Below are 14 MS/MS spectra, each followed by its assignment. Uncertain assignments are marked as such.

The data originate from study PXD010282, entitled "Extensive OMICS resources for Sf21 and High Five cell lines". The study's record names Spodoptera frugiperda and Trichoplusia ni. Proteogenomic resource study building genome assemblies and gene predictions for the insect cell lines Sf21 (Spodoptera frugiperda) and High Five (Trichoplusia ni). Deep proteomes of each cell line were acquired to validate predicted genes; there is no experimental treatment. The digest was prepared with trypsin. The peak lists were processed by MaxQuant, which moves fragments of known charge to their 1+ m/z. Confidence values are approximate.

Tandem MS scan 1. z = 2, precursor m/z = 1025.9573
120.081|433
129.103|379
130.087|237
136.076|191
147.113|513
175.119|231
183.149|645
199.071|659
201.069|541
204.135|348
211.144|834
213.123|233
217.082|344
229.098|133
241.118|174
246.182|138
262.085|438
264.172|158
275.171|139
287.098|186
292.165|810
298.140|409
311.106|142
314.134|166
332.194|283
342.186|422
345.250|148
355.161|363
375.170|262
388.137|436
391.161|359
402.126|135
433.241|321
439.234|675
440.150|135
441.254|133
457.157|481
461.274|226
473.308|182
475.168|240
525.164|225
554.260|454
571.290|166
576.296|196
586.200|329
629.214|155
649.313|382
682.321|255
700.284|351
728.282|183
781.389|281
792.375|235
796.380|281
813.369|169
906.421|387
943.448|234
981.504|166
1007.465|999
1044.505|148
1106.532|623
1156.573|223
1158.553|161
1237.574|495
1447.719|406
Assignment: C(+39.99)LMSEPLMVTNSEDNSLK
Estimated confidence: 70%
Competing matches: none in contention
Labelled peaks: 129.103 [y1-H2O+], 130.087 [y1-NH3+], 147.113 [y1+], 229.098 [a2+], 314.134 [internal-SEP], 342.186 [internal-PLM], 388.137 [b3+], 441.254 [internal-PLMV], 457.157 [b4-H2O+], 461.274 [y4+], 475.168 [b4+], 576.296 [y5+], 586.200 [b5-H2O+], 792.375 [y7+], 906.421 [y8+], 1007.465 [y9+], 1106.532 [y10+], 1237.574 [y11+], 1447.719 [y13+]

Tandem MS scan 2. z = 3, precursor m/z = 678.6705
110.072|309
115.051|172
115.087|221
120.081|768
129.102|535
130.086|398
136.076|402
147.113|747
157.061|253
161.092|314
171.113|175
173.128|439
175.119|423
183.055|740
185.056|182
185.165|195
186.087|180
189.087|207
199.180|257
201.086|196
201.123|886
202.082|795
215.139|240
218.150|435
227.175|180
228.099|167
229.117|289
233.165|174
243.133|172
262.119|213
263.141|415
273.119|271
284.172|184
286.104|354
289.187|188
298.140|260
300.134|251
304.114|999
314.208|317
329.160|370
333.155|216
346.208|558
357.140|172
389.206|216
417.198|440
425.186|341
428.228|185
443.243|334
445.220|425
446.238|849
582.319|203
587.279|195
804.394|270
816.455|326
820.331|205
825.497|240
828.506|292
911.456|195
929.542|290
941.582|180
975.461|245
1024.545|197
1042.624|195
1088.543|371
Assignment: SNAELFNAVLM(+15.99)QLSSEHK
Estimated confidence: 90%
Competing matches: none in contention
Backbone bonds with an ion: 7 of 17
Labelled peaks: 110.072 [imm. H], 120.081 [imm. F], 129.102 [y1-H2O+], 130.086 [y1-NH3+], 147.113 [y1+], 185.056 [b2-NH3+], 202.082 [b2+], 273.119 [b3+], 284.172 [y2+], 286.104 [internal-SSE-H2O], 304.114 [internal-SSE], 333.155 [internal-FNA], 417.198 [internal-LSSE], 446.238 [internal-LFNA], 587.279 [y5+], 911.456 [y8-CH4SO+], 975.461 [y8+], 1024.545 [y9-CH4SO+], 1088.543 [y9+]

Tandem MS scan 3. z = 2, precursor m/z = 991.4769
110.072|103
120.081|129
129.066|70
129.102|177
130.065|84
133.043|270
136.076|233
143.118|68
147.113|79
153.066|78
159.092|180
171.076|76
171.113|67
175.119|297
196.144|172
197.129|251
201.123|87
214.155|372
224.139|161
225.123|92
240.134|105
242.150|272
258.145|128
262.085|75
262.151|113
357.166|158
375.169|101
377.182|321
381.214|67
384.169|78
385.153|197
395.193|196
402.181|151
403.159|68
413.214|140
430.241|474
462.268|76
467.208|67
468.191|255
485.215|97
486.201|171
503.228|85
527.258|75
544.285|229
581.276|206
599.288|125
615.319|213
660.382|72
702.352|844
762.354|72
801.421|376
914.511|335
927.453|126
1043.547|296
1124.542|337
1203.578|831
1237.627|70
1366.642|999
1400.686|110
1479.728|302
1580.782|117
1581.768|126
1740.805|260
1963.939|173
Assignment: QLC(+57.02)TLYC(+57.02)ELVSANPASR
Estimated confidence: 99%
Competing matches: none in contention
Backbone bonds with an ion: 15 of 16
Labelled peaks: 133.043 [imm. C(cam)], 136.076 [imm. Y], 175.119 [y1+], 214.155 [a2+], 224.139 [b2-H2O+], 225.123 [b2-NH3+], 240.134 [internal-VSA-H2O], 242.150 [b2+], 258.145 [internal-VSA], 262.085 [internal-C(+57.02)T], 262.151 [y2+], 375.169 [internal-LC(+57.02)T], 384.169 [b3-H2O+], 385.153 [b3-NH3+], 402.181 [b3+], 413.214 [y4-NH3+], 430.241 [y4+], 485.215 [b4-H2O+], 486.201 [b4-NH3+], 503.228 [b4+], 527.258 [y5-NH3+], 544.285 [y5+], 599.288 [b5-NH3+], 615.319 [y6+], 702.352 [y7+], 762.354 [b6-NH3+], 801.421 [y8+], 914.511 [y9+], 927.453 [y16++], 1043.547 [y10+], 1203.578 [y11+], 1366.642 [y12+], 1479.728 [y13+], 1580.782 [y14+], 1740.805 [y15+]

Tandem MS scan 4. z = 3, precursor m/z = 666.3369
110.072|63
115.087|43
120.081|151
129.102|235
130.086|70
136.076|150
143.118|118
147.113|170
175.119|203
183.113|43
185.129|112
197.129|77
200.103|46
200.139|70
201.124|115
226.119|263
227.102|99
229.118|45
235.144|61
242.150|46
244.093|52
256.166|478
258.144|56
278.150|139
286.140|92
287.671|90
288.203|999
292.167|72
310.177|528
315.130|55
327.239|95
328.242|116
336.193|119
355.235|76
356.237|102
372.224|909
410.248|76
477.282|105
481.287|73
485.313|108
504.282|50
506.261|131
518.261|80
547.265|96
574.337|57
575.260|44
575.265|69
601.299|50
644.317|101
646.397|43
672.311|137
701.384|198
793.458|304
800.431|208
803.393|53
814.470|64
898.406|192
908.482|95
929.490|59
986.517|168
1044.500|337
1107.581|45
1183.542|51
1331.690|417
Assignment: AKT(+79.97)PPPPEIGDLSEIPQK
Estimated confidence: 95%
Competing matches: none in contention
Backbone bonds with an ion: 11 of 17
Labelled peaks: 129.102 [y1-H2O+], 130.086 [y1-NH3+], 147.113 [y1+], 183.113 [b2-NH3+], 200.139 [b2+], 258.144 [y2-NH3+], 286.140 [internal-IGD], 287.671 [b6-H3PO4++], 292.167 [internal-PPP], 372.224 [y3+], 477.282 [b5-H3PO4+], 485.313 [y4+], 518.261 [internal-PPPPE], 547.265 [a5+], 574.337 [b6-H3PO4+], 575.260 [b5+], 644.317 [a6+], 672.311 [b6+], 701.384 [y6+], 800.431 [b8-H3PO4+], 814.470 [y7+], 898.406 [b8+], 929.490 [y8+], 986.517 [y9+], 1183.542 [b11+]

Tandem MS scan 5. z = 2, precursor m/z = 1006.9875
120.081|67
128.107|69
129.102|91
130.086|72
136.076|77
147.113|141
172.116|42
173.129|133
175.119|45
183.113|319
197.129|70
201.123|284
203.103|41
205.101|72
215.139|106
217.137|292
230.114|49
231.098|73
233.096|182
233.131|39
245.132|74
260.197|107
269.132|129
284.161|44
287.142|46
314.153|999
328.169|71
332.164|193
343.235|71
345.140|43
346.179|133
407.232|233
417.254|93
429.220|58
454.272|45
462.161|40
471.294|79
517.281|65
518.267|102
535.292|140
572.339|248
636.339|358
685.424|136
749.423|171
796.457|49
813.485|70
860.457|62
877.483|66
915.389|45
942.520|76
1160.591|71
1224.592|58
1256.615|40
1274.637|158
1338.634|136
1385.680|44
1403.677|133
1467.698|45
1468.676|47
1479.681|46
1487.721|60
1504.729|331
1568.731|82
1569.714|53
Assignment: VTMITENW(+31.99)EQLTQM(+15.99)LK
Estimated confidence: 90%
Competing matches: none in contention
Backbone bonds with an ion: 12 of 15
Labelled peaks: 129.102 [y1-H2O+], 130.086 [y1-NH3+], 147.113 [y1+], 173.129 [a2+], 183.113 [b2-H2O+], 197.129 [internal-IT-H2O], 201.123 [b2+], 203.103 [internal-TE-CO], 205.101 [internal-TM-CO], 215.139 [internal-IT], 217.137 [internal-MI-CO], 230.114 [internal-TQ], 231.098 [internal-TE], 233.096 [internal-TM], 245.132 [internal-MI], 260.197 [y2+], 314.153 [b3-H2O+], 328.169 [internal-TMI-H2O], 332.164 [b3+], 343.235 [y3-CH4SO+], 345.140 [internal-TEN], 346.179 [internal-TMI], 407.232 [y3+], 462.161 [internal-ENW(+31.99)], 471.294 [y4-CH4SO+], 517.281 [y4-H2O+], 518.267 [y4-NH3+], 535.292 [y4+], 572.339 [y5-CH4SO+], 636.339 [y5+], 685.424 [y6-CH4SO+], 749.423 [y6+], 813.485 [y7-CH4SO+], 860.457 [y7-NH3+], 877.483 [y7+], 942.520 [y8-CH4SO+], 1160.591 [y9-CH4SO+], 1224.592 [y9+], 1274.637 [y10-CH4SO+], 1338.634 [y10+], 1403.677 [y11-CH4SO+], 1504.729 [y12-CH4SO+], 1568.731 [y12+]

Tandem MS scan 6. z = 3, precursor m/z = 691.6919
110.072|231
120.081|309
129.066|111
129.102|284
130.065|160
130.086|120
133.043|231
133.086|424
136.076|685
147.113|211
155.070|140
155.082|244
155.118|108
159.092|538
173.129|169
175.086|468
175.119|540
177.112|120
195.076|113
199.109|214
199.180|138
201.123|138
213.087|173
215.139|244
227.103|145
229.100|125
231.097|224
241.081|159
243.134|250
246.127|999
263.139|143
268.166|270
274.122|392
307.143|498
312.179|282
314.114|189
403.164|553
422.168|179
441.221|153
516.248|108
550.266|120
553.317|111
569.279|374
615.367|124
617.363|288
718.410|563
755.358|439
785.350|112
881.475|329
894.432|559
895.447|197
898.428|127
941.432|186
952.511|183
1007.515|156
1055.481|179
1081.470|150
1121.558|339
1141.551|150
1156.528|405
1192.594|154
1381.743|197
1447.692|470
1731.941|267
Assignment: PEDIRPADLNAYTSELLR
Estimated confidence: 99%
Competing matches: none in contention
Backbone bonds with an ion: 9 of 17
Labelled peaks: 136.076 [imm. Y], 175.119 [y1+], 199.109 [a2+], 227.103 [b2+], 617.363 [y5+], 718.410 [y6+], 881.475 [y7+], 894.432 [b8+], 952.511 [y8+], 1007.515 [b9+], 1121.558 [b10+], 1192.594 [b11+], 1731.941 [y15+]

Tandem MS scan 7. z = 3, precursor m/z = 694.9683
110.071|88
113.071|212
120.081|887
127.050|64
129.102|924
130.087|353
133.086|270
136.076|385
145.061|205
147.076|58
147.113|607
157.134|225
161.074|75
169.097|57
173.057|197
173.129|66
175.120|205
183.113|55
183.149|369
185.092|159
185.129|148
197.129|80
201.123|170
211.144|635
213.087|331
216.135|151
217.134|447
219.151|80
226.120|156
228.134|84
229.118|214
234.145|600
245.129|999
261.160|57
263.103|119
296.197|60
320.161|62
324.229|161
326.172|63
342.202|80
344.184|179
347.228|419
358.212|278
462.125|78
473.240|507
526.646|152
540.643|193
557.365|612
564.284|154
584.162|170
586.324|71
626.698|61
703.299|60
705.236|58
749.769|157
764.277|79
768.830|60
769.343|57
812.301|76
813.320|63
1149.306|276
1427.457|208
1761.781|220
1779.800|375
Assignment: DGMDDESYESIFVPIISK with a calcium ion in place of two protons (+37.947 Da) (unlocalised)
Estimated confidence: 40%
Competing matches: none in contention
Labelled peaks: 120.081 [imm. F], 129.102 [y1-H2O+], 130.087 [y1-NH3+], 136.076 [imm. Y], 145.061 [a2+], 147.113 [y1+], 173.057 [b2+], 216.135 [y2-H2O+], 234.145 [y2+], 324.229 [internal-PII], 347.228 [y3+], 557.365 [y5+], 1149.306 [b10-H2O+], 1427.457 [b12+], 1761.781 [y15-H2O+], 1779.800 [y15+]

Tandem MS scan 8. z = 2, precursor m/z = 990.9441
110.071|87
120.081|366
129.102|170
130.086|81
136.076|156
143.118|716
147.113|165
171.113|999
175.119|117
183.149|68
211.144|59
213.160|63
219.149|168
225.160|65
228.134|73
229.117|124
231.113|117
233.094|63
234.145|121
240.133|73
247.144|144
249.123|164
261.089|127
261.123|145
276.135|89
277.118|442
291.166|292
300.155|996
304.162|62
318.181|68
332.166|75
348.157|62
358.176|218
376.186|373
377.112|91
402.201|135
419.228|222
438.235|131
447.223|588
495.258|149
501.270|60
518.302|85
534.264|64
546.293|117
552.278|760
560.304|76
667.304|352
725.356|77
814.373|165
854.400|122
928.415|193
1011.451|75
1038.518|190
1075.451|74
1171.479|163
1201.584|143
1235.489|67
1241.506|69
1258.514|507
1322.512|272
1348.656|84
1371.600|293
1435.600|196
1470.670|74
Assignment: AVEFVLSC(+57.02)M(+15.99)NFDGGFGSK
Estimated confidence: 99%
Competing matches: none in contention
Backbone bonds with an ion: 16 of 17
Labelled peaks: 120.081 [imm. F], 129.102 [y1-H2O+], 130.086 [y1-NH3+], 143.118 [a2+], 147.113 [y1+], 171.113 [b2+], 213.160 [internal-VL], 219.149 [internal-FV-CO], 229.117 [internal-VE], 234.145 [y2+], 247.144 [internal-FV], 249.123 [internal-EF-CO], 277.118 [internal-EF], 291.166 [y3+], 300.155 [b3+], 358.176 [internal-VEF-H2O], 376.186 [internal-VEF], 419.228 [a4+], 438.235 [y4+], 447.223 [b4+], 495.258 [y5+], 534.264 [y6-H2O+], 546.293 [b5+], 552.278 [y6+], 667.304 [y7+], 814.373 [y8+], 928.415 [y9+], 1011.451 [y10-CH4SO+], 1075.451 [y10+], 1171.479 [y11-CH4SO+], 1235.489 [y11+], 1258.514 [y12-CH4SO+], 1322.512 [y12+], 1371.600 [y13-CH4SO+], 1435.600 [y13+], 1470.670 [y14-CH4SO+]

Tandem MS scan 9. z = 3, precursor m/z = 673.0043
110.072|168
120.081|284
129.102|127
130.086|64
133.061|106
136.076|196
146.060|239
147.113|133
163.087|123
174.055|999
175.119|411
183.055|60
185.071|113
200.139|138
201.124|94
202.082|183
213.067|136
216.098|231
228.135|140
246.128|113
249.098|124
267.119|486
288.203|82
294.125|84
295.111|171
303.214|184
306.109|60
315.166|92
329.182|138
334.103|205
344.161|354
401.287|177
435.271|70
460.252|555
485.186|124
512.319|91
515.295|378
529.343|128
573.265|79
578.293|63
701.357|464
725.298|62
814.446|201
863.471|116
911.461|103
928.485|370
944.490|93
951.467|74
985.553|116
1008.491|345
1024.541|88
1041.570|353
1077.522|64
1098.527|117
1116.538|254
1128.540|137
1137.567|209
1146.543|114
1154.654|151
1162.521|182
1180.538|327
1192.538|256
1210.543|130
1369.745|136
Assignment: DW(+31.99)SNLSQILNLGEPDRK
Estimated confidence: 90%
Competing matches: none in contention
Backbone bonds with an ion: 10 of 16
Labelled peaks: 129.102 [y1-H2O+], 130.086 [y1-NH3+], 147.113 [y1+], 303.214 [y2+], 306.109 [a2+], 315.166 [internal-SNL], 329.182 [internal-LSQ], 334.103 [b2+], 515.295 [y4+], 701.357 [y6+], 814.446 [y7+], 911.461 [y8-NH3+], 928.485 [y8+], 1024.541 [y9-NH3+], 1041.570 [y9+], 1154.654 [y10+], 1369.745 [y12+]

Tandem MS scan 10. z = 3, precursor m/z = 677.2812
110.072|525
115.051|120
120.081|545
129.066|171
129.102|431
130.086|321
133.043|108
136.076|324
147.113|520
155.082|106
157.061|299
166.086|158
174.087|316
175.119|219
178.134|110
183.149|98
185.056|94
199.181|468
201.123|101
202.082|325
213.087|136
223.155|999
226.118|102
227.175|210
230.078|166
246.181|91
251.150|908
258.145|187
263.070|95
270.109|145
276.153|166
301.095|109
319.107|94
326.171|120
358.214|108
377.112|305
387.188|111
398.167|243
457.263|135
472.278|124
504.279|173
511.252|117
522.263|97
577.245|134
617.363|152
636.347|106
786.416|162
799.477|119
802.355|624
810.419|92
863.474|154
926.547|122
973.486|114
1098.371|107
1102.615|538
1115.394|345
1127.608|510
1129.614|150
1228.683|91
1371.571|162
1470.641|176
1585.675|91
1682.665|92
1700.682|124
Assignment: NSGADDVGFVDIPQGDEEK + a calcium ion in place of two protons (+37.947 Da) (site open)
Estimated confidence: 90%
Competing matches: none in contention
Labelled peaks: 120.081 [imm. F], 129.102 [y1-H2O+], 130.086 [y1-NH3+], 147.113 [y1+], 174.087 [a2+], 185.056 [b2-NH3+], 202.082 [b2+], 258.145 [y2-H2O+], 276.153 [y2+], 387.188 [y3-H2O+], 398.167 [internal-PQGD], 577.245 [y5+], 802.355 [y7+], 1098.371 [b11-NH3+], 1115.394 [b11+], 1371.571 [y12+], 1470.641 [y13+], 1585.675 [y14+], 1700.682 [y15+]

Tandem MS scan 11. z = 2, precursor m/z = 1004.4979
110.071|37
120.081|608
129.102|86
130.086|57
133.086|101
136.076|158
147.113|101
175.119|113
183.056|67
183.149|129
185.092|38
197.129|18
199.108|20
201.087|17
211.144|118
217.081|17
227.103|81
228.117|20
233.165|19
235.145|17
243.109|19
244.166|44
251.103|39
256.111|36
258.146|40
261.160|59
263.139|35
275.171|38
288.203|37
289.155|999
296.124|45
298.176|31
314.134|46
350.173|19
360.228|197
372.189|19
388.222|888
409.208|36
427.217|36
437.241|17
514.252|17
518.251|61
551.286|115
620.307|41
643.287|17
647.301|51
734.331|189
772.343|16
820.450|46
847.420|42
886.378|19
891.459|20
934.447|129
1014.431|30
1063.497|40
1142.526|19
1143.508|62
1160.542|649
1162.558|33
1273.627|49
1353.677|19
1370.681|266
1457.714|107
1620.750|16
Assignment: (+27.99)-IFVYSPLPESLSEENQK
Estimated confidence: 90%
Competing matches: none in contention
Backbone bonds with an ion: 14 of 16
Labelled peaks: 120.081 [imm. F], 129.102 [y1-H2O+], 130.086 [y1-NH3+], 136.076 [imm. Y], 147.113 [y1+], 183.149 [internal-PL-CO], 185.092 [internal-SP], 199.108 [internal-PE-CO], 211.144 [internal-PL], 217.081 [internal-ES], 227.103 [internal-PE], 235.145 [internal-VY-CO], 243.109 [internal-NQ], 251.103 [internal-YS], 258.146 [y2-NH3+], 261.160 [a2+], 263.139 [internal-VY], 275.171 [y2+], 289.155 [b2+], 296.124 [internal-PES-H2O], 298.176 [internal-SPL], 314.134 [internal-PES], 350.173 [internal-VYS], 360.228 [a3+], 372.189 [y3-NH3+], 388.222 [b3+], 427.217 [internal-LPES], 437.241 [internal-PLPE], 514.252 [internal-PESLS], 518.251 [y4+], 551.286 [b4+], 620.307 [b5-H2O+], 647.301 [y5+], 734.331 [y6+], 847.420 [y7+], 934.447 [y8+], 1063.497 [y9+], 1142.526 [y10-H2O+], 1143.508 [y10-NH3+], 1160.542 [y10+], 1273.627 [y11+], 1370.681 [y12+], 1457.714 [y13+]

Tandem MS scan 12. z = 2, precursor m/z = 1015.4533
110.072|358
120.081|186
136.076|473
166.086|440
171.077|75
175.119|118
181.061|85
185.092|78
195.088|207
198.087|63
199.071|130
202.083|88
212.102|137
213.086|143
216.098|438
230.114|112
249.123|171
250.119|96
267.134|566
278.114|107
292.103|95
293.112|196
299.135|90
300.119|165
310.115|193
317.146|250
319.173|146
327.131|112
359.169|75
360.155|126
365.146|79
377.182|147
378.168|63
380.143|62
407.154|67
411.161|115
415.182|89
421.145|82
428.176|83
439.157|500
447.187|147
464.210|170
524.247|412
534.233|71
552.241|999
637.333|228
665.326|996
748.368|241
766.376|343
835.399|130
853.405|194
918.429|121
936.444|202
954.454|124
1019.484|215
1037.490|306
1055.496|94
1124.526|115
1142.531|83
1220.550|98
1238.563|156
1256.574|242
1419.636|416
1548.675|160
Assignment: HGDEIITSTTSNYESQTF
Estimated confidence: 99%
Competing matches: none in contention
Backbone bonds with an ion: 15 of 17
Labelled peaks: 110.072 [imm. H], 120.081 [imm. F], 136.076 [imm. Y], 166.086 [y1+], 195.088 [b2+], 198.087 [internal-SQ-H2O], 202.083 [internal-SN], 212.102 [internal-QT-H2O], 216.098 [internal-SQ], 230.114 [internal-QT], 249.123 [y2-H2O+], 250.119 [internal-NY-CO], 267.134 [y2+], 278.114 [internal-NY], 292.103 [b3-H2O+], 293.112 [internal-YE], 299.135 [internal-SQT-H2O], 310.115 [b3+], 317.146 [internal-SQT], 365.146 [internal-SNY], 377.182 [y3-H2O+], 378.168 [y3-NH3+], 380.143 [internal-YES], 407.154 [internal-NYE], 411.161 [a4+], 415.182 [internal-GDEI], 421.145 [b4-H2O+], 439.157 [b4+], 464.210 [y4-H2O+], 524.247 [a5+], 534.233 [b5-H2O+], 552.241 [b5+], 637.333 [a6+], 665.326 [b6+], 748.368 [b7-H2O+], 766.376 [b7+], 835.399 [b8-H2O+], 853.405 [b8+], 936.444 [b9-H2O+], 954.454 [b9+], 1037.490 [b10-H2O+], 1055.496 [b10+], 1124.526 [b11-H2O+], 1142.531 [b11+], 1238.563 [b12-H2O+], 1256.574 [b12+], 1419.636 [b13+], 1548.675 [b14+]

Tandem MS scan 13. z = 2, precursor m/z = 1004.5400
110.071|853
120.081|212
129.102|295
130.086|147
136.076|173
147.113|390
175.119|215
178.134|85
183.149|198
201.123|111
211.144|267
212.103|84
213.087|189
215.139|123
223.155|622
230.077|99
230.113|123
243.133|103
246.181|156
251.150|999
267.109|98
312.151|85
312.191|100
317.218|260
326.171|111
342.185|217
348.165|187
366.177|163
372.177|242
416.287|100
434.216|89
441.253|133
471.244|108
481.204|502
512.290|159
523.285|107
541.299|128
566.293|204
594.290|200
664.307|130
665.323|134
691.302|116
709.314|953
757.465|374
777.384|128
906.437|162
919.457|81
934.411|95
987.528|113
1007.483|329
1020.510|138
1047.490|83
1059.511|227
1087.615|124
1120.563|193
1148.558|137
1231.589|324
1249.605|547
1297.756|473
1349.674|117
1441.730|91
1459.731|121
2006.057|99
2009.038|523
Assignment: HLDDIDPLTGATPLMVAVK at M+2
Estimated confidence: 99%
Competing matches: none in contention
Backbone bonds with an ion: 13 of 18
Labelled peaks: 110.071 [imm. H], 129.102 [y1-H2O+], 130.086 [y1-NH3+], 147.113 [y1+], 183.149 [internal-PL-CO], 211.144 [internal-PL], 212.103 [internal-TGA-H2O], 213.087 [internal-DP], 215.139 [internal-LT], 223.155 [a2+], 230.113 [internal-TGA], 246.181 [y2+], 251.150 [b2+], 312.191 [internal-PLT], 317.218 [y3+], 326.171 [internal-IDP], 342.185 [internal-PLM], 348.165 [b3-H2O+], 366.177 [b3+], 416.287 [y4+], 441.253 [internal-PLMV], 481.204 [b4+], 512.290 [internal-PLMVA], 541.299 [internal-PLTGAT], 566.293 [a5+], 594.290 [b5+], 691.302 [b6-H2O+], 709.314 [b6+], 757.465 [y7+], 919.457 [b8+], 1059.511 [b10-H2O+], 1087.615 [y11+], 1120.563 [a11+], 1148.558 [b11+], 1231.589 [b12-H2O+], 1249.605 [b12+], 1297.756 [y13+], 1441.730 [b14-H2O+], 1459.731 [b14+], 2006.057 [parent+]

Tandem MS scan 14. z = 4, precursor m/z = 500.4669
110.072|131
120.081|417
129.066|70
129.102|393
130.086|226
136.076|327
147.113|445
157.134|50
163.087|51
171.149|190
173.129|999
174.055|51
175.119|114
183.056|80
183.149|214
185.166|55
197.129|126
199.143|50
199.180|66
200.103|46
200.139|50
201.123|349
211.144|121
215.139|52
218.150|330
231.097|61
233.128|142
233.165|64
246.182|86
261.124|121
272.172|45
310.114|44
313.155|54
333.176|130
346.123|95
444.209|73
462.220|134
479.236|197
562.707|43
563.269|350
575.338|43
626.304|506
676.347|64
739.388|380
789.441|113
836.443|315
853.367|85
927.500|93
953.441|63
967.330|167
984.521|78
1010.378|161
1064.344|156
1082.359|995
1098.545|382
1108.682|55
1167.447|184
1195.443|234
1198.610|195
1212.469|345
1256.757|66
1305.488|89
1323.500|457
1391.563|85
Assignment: AQNEEIEDDLQITEDAK with a calcium ion in place of two protons (+37.947 Da); the site is not settled
Estimated confidence: 55%
Competing matches: AQNEEIEDDLQLTEDAK with a calcium ion in place of two protons (+37.947 Da); the site is not settled (35%)
Mass alone cannot separate the I and L versions.
Labelled peaks under the best match: 129.102 [y1-H2O+], 130.086 [y1-NH3+], 147.113 [y1+], 200.103 [b2+], 200.139 [y2-H2O+], 201.123 [y2-NH3+], 218.150 [y2+], 333.176 [y3+], 346.123 [internal-TED], 444.209 [y4-H2O+], 462.220 [y4+], 563.269 [y5+], 676.347 [y6+], 967.330 [b8+], 1064.344 [b9-H2O+], 1082.359 [b9+], 1167.447 [a10+], 1195.443 [b10+], 1305.488 [b11-H2O+], 1323.500 [b11+]